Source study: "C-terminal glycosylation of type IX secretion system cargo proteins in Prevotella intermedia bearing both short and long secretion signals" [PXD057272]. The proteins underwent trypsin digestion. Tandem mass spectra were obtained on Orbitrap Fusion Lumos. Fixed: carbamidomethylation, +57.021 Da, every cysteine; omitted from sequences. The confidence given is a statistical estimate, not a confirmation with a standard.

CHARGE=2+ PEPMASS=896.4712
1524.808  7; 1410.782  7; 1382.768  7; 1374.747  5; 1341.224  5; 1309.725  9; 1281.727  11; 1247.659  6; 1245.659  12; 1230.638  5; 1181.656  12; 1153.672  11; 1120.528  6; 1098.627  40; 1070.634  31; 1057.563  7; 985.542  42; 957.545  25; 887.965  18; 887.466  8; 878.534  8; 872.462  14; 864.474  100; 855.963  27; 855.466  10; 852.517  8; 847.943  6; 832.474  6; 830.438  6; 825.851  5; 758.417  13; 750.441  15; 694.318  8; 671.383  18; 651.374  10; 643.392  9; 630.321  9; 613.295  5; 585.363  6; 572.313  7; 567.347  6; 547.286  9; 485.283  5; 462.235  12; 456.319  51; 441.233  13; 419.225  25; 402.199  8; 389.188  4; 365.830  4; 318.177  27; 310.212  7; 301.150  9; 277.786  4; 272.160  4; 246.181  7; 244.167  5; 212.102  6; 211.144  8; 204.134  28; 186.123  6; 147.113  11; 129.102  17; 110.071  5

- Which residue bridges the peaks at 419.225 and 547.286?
  Taking the difference yields 128.061, in agreement with glutamine (Q), residue mass 128.059.

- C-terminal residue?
  Residue: lysine (K).

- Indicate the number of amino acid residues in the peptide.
  17 residues.

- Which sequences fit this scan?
  RNTLSVSGGLLM[Oxidation]QTNGK
Confidence: very high, 99%

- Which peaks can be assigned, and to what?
  129.102  y1-H2O
147.113  y1
186.123  y2-H2O
204.134  y2
301.150  y3-NH3
318.177  y3
389.188  internal LM[Oxidation]Q
402.199  y4-NH3
419.225  y4
485.283  b4
547.286  y5
572.313  b5
630.321  y6-CH4SO
643.392  a6
671.383  b6
694.318  y6
758.417  b7
864.474  precursor-CH4SO++
872.462  b9
887.466  precursor-H2O++
887.965  precursor-NH3++
957.545  a10
985.542  b10
1057.563  y11-CH4SO
1070.634  a11
1098.627  b11
1181.656  b12-CH4SO
1245.659  b12
1309.725  b13-CH4SO
1524.808  b15-CH4SO

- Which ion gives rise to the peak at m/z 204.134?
  The ion y2 gives the peak at m/z 204.134; it corresponds to the last 2 residues (GK), charge 1+.

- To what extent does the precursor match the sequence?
  The calculated value is m/z 896.4727, and the resulting error is -1.7 ppm.

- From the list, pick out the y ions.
  y1, y2, y3, y4, y5 and y6.